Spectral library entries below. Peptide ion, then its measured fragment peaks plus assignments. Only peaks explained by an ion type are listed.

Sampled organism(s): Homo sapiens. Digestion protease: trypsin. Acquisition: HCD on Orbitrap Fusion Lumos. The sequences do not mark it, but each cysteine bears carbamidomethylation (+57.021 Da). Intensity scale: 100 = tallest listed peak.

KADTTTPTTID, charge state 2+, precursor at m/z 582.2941
134.0444, 6 [y1]
181.0964, 15 [TP-H2O internal]
187.1433, 27 [TI-CO internal]
199.1080, 5 [TP internal]
215.1384, 14 [TI internal]
247.1283, 42 [y2]
282.1443, 26 [TTP-H2O internal]
300.1549, 10 [TTP internal]
315.1661, 7 [b3]
330.1656, 5 [y3-H2O]
348.1759, 5 [y3]
398.2034, 3 [b4-H2O]
399.7031, 8 [b8-H2O++]
413.2394, 3 [PTTI internal]
416.2107, 5 [b4]
450.2266, 32 [b9-H2O++]
499.2521, 7 [b5-H2O]
517.2614, 11 [b5]
546.2758, 13 [y5]
590.3137, 5 [a6]
600.2999, 33 [b6-H2O]
618.3091, 83 [b6]
697.3521, 3 [b7-H2O]
715.3677, 5 [b7]
798.4001, 46 [b8-H2O]
816.4114, 22 [b8]
899.4469, 100 [b9-H2O]
917.4572, 66 [b9]
Confidence: near certain, 99%

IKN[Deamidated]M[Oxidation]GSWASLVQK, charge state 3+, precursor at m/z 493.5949
129.1022, 63 [y1-H2O]
130.0861, 11 [y1-NH3]
147.1128, 24 [y1]
159.0786, 5 [AS internal]
159.0917, 100 [imm(W)]
173.1284, 26 [SL-CO internal]
185.1647, 4 [LV-CO internal]
201.1234, 28 [SL internal]
213.1598, 4 [LV internal]
228.1346, 23 [VQ internal]
242.1866, 8 [b2]
254.1502, 28 [ASL-H2O internal]
257.1613, 30 [y2-H2O]
258.1453, 58 [y2-NH3]
263.0700, 8 [N[Deamidated]M[Oxidation] internal]
272.1611, 14 [ASL internal]
275.1718, 44 [y2]
300.1923, 15 [SLV internal]
320.0913, 5 [N[Deamidated]M[Oxidation]G internal]
339.2034, 7 [b3-H2O]
357.2156, 6 [b3]
371.2281, 11 [ASLV internal]
374.2408, 56 [y3]
407.1245, 8 [N[Deamidated]M[Oxidation]GS internal]
407.7265, 8 [y7-NH3++]
453.2113, 5 [b8++]
487.3254, 28 [y4]
557.3269, 7 [y5-NH3]
561.2737, 5 [b5]
574.3572, 97 [y5]
584.3081, 8 [b6-CH4SO]
627.3851, 9 [y6-H2O]
628.3726, 9 [y6-NH3]
630.2981, 7 [b6-H2O]
645.3940, 78 [y6]
648.3066, 15 [b6]
683.3499, 8 [y12++]
770.3853, 4 [b7-CH4SO]
831.4740, 14 [y7]
834.3892, 9 [b7]
974.4510, 5 [b9-H2O]
992.4557, 5 [b9]
Confidence: near certain, 98%